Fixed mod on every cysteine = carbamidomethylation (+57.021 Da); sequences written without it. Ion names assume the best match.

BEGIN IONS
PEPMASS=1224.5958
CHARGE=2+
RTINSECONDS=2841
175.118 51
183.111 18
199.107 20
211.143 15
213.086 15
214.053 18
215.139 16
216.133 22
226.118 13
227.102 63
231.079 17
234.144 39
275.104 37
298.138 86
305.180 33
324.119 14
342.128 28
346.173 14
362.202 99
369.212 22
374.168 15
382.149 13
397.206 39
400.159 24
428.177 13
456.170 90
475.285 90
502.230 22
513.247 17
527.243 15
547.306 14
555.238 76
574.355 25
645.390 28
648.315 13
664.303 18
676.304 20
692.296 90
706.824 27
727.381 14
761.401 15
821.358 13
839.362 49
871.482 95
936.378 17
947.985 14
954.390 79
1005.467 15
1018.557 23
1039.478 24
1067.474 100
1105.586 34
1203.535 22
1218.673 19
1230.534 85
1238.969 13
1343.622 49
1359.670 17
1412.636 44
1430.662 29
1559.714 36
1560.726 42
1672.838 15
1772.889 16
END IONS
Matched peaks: {"internal PE-CO": 199.107, "b2": 213.086, "y2-H2O": 216.133, "internal PE": 227.102, "y2": 234.144, "internal PEA": 298.138, "y3": 305.180, "b3-H2O": 324.119, "b3": 342.128, "y4": 362.202, "internal FPE": 374.168, "internal PEAV": 397.206, "internal HFD": 400.159, "a4": 428.177, "b4": 456.170, "y5": 475.285, "internal HFDL": 513.247, "a5": 527.243, "b5": 555.238, "y6": 574.355, "y7": 645.390, "a6": 664.303, "b6": 692.296, "b12-H2O²⁺": 706.824, "b7-H2O": 821.358, "b7": 839.362, "y9": 871.482, "b8-H2O": 936.378, "b8": 954.390, "y10": 1018.557, "a9": 1039.478, "b9": 1067.474, "y11": 1105.586, "y12": 1218.673, "b10": 1230.534, "b11": 1343.622, "b12-H2O": 1412.636, "b12": 1430.662, "b13-H2O": 1559.714, "b13-H2O M+1": 1560.726}
Proposed sequence: [+26.0157]-EGENVHFDLYISFPEAVLGASK
Estimated confidence: 0.90
Monoisotopic mass: 2447.2009 Da
Mass error: -9.7 ppm
Explained intensity: 80%
Backbone bonds with an ion: 18 of 21
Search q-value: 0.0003
Protein match: Chaperone protein DnaJ (dnaJ, A5F9S3)
Residues: 257-278
Protein's organism: Flavobacterium johnsoniae
Precursor neutral mass: 2447.177 Da

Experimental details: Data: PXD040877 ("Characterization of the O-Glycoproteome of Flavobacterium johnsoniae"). Sample source (organism): Flavobacterium johnsoniae UW101. Proteins were cut into peptides with trypsin. Mass spectrometer: Orbitrap Fusion Lumos.